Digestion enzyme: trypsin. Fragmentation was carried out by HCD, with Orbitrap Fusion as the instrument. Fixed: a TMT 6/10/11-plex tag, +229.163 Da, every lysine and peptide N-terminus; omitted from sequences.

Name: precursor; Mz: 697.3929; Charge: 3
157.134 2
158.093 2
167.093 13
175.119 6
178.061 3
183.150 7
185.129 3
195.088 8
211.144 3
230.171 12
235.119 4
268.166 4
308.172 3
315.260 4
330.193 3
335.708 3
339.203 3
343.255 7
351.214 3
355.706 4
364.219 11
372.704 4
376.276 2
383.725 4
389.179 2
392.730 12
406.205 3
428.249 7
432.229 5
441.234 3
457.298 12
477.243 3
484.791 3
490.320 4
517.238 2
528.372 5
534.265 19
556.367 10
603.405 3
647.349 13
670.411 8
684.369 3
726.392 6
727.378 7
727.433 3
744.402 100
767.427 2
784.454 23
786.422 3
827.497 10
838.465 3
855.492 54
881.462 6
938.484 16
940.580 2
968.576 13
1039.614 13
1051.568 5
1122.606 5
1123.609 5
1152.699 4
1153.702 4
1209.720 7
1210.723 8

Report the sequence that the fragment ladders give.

A precursor at m/z 697.3929 with charge 3+ means a neutral mass of 2089.157 Da.

In the y series, reading runs from the C-terminus and begins at water plus a proton (19.018):
y1 175.119: +156.101 = R
y 406.205: +231.086 = tentatively C + Q, order unknown
y 477.243: +71.038 = A
y 534.265: +57.022 = G
y 647.349: +113.084 = L/I
y 744.402: +97.053 = P
y 881.462: +137.060 = H
y 938.484: +57.022 = G
y 1051.568: +113.084 = L/I
y 1122.606: +71.038 = A
From: last y ion; to: whole peptide (MH+); difference: 967.56 = a stretch of undetermined residues

b ladder as read from the N-terminus, with a proton (1.007) as the base:
b1 343.255: +342.248 = L/I with the terminal +229.16
b2 457.298: +114.043 = N
b3 556.367: +99.069 = V
b4 670.411: +114.044 = N
b5 727.433: +57.022 = G
b6 784.454: +57.021 = G
b7 855.492: +71.038 = A
b8 968.576: +113.084 = L/I
b9 1039.614: +71.038 = A
b10 1152.699: +113.085 = L/I
b11 1209.720: +57.021 = G

Reading, N- to C-terminus: LNVNGGALALGHPLGA<gap 231.086>R (unresolved stretches are given as masses). I and L are not distinguished.

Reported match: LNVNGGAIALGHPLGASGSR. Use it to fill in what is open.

Gap 231.086 -> SGS (231.086)
The peptide's calculated mass is 2089.160 Da.

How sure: very strong, 99%
Peak labels:
- 157.134: internal AI-28
- 158.093: y1-17
- 167.093: internal GH-28
- 175.119: y1
- 183.150: internal PL-28
- 185.129: internal AI
- 195.088: internal GH
- 211.144: internal PL
- 230.171: tag ion
- 235.119: internal HP
- 268.166: internal PLG
- 308.172: internal LGH
- 315.260: a1
- 339.203: internal PLGA
- 343.255: b1
- 372.704: y8^2
- 389.179: y4-17
- 406.205: y4
- 432.229: y9-18^2
- 441.234: y9^2
- 457.298: b2
- 477.243: y5
- 517.238: y6-17
- 528.372: a3
- 534.265: y6
- 556.367: b3
- 647.349: y7
- 670.411: b4
- 726.392: y8-18
- 727.378: y8-17
- 727.433: b5
- 744.402: y8
- 767.427: b6-17
- 784.454: b6
- 827.497: a7
- 838.465: b7-17
- 855.492: b7
- 881.462: y9
- 938.484: y10
- 940.580: a8
- 968.576: b8
- 1039.614: b9
- 1051.568: y11
- 1122.606: y12
- 1123.609: y12 13C
- 1152.699: b10
- 1153.702: b10 13C
- 1209.720: b11
- 1210.723: b11 13C